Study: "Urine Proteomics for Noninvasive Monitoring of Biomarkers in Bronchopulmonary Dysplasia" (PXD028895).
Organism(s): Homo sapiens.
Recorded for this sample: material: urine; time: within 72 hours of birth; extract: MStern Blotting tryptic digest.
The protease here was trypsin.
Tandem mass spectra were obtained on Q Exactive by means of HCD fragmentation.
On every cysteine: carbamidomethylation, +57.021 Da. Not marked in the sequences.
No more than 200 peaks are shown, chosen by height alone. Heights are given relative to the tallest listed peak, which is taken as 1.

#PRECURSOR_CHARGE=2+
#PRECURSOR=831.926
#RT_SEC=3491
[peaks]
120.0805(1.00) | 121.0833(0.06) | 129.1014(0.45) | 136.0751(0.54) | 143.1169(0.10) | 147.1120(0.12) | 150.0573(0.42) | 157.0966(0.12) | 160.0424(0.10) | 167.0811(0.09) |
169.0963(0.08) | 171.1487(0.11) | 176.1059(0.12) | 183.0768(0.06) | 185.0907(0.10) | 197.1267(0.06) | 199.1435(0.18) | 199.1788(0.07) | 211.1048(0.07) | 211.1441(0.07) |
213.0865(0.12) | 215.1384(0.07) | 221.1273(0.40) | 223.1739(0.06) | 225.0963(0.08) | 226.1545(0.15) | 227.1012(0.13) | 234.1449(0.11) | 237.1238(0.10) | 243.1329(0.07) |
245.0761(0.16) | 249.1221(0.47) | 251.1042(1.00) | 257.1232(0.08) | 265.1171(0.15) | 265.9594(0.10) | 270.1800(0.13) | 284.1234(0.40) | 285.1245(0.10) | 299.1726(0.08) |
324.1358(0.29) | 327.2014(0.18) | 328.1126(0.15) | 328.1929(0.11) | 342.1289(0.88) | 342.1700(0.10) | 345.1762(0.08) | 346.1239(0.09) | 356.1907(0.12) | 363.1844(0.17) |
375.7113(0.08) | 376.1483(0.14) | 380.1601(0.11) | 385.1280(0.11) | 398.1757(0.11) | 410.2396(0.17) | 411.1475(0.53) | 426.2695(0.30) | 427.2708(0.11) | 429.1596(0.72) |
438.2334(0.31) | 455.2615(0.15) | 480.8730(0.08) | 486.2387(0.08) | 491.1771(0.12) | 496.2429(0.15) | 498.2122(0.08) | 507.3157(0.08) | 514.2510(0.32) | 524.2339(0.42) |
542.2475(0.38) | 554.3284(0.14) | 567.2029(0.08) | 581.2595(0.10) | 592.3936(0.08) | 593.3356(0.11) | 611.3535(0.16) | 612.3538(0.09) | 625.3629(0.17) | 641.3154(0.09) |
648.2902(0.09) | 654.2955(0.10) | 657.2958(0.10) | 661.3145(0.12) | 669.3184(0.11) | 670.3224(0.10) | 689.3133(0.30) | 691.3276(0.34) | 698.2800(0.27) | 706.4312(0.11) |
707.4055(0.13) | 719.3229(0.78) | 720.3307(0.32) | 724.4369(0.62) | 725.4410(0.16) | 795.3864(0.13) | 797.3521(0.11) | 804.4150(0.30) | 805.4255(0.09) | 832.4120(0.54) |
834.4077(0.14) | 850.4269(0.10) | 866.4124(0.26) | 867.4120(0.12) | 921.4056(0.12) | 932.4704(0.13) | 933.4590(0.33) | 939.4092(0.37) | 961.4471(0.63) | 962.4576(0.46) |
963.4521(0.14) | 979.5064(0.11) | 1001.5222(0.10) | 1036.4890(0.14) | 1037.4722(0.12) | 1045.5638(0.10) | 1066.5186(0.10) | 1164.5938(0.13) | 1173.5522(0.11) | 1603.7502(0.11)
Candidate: VVAQGVGIPEDSIFTM
Estimated confidence: 0.98
Molecular formula: C74H119N17O24S
Calculated monoisotopic mass: 1661.8335 Da
Explained intensity: 34%
Backbone bonds with an ion: 9 of 15
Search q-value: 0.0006
Protein match: Protein AMBP (AMBP, P02760)
Location: 167-182
Measured neutral mass: 1661.837 Da
Specificity: one end was not made by the enzyme
Order not fixed by the main ion series: Q4-G5, P9-I13
Peak annotations: {"150.0573": "y1", "251.1042": "y2", "398.1757": "y3", "939.4092": "y8", "199.1435": "b2", "270.1800": "b3", "455.2615": "b5", "554.3284": "b6", "611.3535": "b7", "724.4369": "b8", "380.1601": "y3-H2O", "921.4056": "y8-H2O", "438.2334": "b5-NH3", "593.3356": "b7-H2O", "706.4312": "b8-H2O", "707.4055": "b8-NH3", "171.1487": "a2", "257.1232": "AQG internal", "299.1726": "VAQ internal", "327.2014": "GVGI internal", "342.1289": "PED internal", "356.1907": "VAQG internal", "429.1596": "PEDS internal", "542.2475": "PEDSI internal", "689.3133": "PEDSIF internal", "120.0805": "immonium F", "121.0833": "immonium F M+1", "612.3538": "b7 M+1", "725.4410": "b8 M+1"}